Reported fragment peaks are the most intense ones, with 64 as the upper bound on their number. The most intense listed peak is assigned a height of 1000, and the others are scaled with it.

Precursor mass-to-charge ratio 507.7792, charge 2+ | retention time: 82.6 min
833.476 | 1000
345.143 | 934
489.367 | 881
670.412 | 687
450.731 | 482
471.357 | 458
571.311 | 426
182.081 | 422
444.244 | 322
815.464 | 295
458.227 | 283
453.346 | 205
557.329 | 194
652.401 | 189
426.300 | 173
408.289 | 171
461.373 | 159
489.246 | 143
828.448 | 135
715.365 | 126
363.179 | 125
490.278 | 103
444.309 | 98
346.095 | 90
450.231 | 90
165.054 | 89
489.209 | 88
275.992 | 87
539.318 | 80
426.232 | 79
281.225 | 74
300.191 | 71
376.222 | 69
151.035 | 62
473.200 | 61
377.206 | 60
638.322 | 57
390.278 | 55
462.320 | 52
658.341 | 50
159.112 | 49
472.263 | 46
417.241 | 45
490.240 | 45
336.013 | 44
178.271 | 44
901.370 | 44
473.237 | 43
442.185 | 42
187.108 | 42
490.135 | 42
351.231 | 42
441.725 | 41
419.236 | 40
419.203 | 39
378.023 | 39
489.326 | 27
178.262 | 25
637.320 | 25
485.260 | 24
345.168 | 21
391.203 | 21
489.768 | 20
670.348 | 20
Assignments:
a2 159.112
y1 182.081
b2 187.108
b3 300.191
y2 345.143
b5-H2O 426.232
b5 444.244
y3 458.227
b6-H2O 539.318
b6 557.329
y4 571.311
b7-H2O 652.401
y5 658.341
b7 670.412
y6 715.365
b8-H2O 815.464
y7 828.448
b8 833.476
Rank 1: SVLGSLLYY (confident, 99%)
Mods: none | Precursor mass error: +0.5 ppm | Share of listed intensity explained: 53% | Bonds covered: 7 of 8 | From protein: Small integral membrane protein 26 (SMIM26, A0A096LP01)

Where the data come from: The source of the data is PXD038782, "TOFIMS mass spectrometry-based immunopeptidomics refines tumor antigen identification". Sample from Homo sapiens. The study implements ion mobility timsTOF mass spectrometry for immunopeptidomics of HLA-presented peptides and compares it with orbitrap-based immunopeptidomics on benign and malignant primary samples of solid tissue and hematological origin. Benign tissue immunopeptidomes were used to build reference databases and to identify tumor antigens. Sample details: extract: HLA ligand immunoaffinity purification; method: Orbitrap Fusion Lumos DDA. No protease was added before measurement. The method of fragmentation was CID.